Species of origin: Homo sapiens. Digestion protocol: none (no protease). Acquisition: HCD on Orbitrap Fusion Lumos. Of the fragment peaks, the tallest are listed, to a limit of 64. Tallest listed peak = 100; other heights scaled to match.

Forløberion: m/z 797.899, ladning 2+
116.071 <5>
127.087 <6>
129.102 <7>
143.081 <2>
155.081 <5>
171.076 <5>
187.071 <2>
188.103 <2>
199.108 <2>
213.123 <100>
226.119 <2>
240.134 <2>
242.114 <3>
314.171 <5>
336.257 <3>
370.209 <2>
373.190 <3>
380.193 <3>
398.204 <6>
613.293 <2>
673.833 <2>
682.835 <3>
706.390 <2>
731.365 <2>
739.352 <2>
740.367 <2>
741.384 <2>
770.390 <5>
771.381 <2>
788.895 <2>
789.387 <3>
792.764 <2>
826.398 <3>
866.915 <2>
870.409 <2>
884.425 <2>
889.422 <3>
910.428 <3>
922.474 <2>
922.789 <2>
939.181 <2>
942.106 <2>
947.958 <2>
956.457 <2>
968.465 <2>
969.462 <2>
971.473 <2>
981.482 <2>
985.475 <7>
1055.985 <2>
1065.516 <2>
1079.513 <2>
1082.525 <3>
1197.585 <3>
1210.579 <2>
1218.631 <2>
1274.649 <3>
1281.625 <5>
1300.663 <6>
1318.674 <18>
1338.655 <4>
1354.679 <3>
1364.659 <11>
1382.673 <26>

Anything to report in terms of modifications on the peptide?
Yes. Mods: cyclisation to pyroglutamate on the N-terminus and oxidation on M6.

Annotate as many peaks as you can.
- y1 +P, 116.071
- y2 +P, 213.123
- y3 +T, 314.171
- y11, 1197.585
- b2 +[Gln->pyro-Glu]-QK, 240.134
- b4 +GT, 398.204
- b7 +PM[Oxidation]K, 770.390
- b9 +PN, 981.482
- b10 +T, 1082.525
- b11 +Q, 1210.579
- b12 +A, 1281.625
- b13 +T, 1382.673
- b14^2 +P, 740.367
- b4-H2O, 380.193
- b7-CH4SO, 706.390
- b13-CH4SO, 1318.674
- b13-H2O, 1364.659
- b13-H2O^2, 682.835
- b14-H2O^2, 731.365
- a4, 370.209
- a13, 1354.679
- precursor-H2O^2, 788.895
- precursor-NH3^2, 789.387
- int(TP), 199.108
- int(PM[Oxidation]K), 373.190
- int(PNTQAT), 613.293

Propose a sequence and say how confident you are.
* [Gln->pyro-Glu]-QKGTPM[Oxidation]KPNTQATPP [0.99]

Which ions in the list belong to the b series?
b2, b4, b7, b9, b10, b11, b12, b13 and b14.

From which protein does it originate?
Intercellular adhesion molecule 1 (ICAM1, P05362), residues 518 to 532.

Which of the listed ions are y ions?
y1, y2, y3 and y11.

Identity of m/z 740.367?
Identity of m/z 740.367: b14^2 - the first 14 residues (QKGTPMKPNTQATP), charge 2+.